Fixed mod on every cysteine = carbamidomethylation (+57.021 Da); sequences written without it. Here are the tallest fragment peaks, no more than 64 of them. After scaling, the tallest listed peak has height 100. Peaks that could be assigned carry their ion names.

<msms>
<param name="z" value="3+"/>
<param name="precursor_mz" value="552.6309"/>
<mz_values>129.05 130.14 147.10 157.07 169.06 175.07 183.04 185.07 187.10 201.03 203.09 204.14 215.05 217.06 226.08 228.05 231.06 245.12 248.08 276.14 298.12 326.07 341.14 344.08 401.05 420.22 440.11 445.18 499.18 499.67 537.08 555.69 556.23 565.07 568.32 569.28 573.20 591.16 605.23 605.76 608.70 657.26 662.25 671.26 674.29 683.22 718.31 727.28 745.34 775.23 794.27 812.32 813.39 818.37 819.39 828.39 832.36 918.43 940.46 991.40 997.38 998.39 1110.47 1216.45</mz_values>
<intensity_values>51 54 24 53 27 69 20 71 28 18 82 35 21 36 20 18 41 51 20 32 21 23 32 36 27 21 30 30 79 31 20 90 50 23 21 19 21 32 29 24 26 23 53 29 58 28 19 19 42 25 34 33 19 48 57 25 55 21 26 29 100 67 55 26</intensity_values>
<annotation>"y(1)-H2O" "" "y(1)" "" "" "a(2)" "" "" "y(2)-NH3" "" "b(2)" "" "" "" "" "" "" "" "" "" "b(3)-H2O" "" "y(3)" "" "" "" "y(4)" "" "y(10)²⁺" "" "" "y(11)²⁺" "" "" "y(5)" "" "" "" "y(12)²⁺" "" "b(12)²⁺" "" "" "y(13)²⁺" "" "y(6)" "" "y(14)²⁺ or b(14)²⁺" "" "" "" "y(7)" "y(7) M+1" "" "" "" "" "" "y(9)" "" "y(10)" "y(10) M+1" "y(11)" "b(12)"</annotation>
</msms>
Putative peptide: TTIMVIGGAEDKVHGK
Reliability: high, 99%
Theoretical neutral mass: 1654.8712 Da; Precursor mass error: -0.2 ppm; Protein match: Cyanophycinase (Tery_1964, Q113V8); Residues: 18-33; Precursor neutral mass: 1654.871 Da

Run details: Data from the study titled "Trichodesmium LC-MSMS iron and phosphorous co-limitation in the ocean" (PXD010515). Derived from Trichodesmium erythraeum IMS101. Sample conditions: strain: IMS101. The digestion used trypsin. Acquisition was done on Orbitrap Fusion. The fragment scans are low resolution (about ±0.5 m/z).